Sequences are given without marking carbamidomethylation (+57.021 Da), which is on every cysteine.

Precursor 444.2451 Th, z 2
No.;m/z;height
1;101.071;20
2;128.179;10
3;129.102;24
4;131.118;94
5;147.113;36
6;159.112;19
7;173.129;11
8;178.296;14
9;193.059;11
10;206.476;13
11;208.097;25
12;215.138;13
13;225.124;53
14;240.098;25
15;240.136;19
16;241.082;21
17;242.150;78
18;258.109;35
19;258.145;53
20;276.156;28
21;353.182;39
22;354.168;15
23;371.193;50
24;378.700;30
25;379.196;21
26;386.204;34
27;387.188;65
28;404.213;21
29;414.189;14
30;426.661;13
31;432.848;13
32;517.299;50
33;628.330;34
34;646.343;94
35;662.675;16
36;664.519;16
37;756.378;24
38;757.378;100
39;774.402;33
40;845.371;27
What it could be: {"LQELQEK": "confident, 99%"}
PTMs: none; Elemental formula: C38H66N10O14; Mass error: -0.4 ppm; Share of listed intensity explained: 70%; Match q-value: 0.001; Precursor neutral mass: 886.476 Da; Residues the ladder does not order: none
Peak labels: y6-17 757.378, y5 646.343, b2 242.150, y3-17 387.188, y2-18 258.145, b2-17 225.124, b3 371.193, y4 517.299, b3-18 353.182, y1 147.113, QE internal 258.109, y3-18 386.204, y5-18 628.330, y6 774.402, y6-18^2 378.700, y2 276.156, QE-18 internal 240.098, y1-18 129.102, y3 404.213, immonium Q 101.071, b3-17 354.168

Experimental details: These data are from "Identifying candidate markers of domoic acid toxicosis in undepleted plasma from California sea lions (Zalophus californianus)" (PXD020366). The biological source of the sample is Zalophus californianus. Experimental condition: material: plasma, undepleted. For digestion, trypsin was used. The mass spectrometer was Orbitrap Fusion Lumos.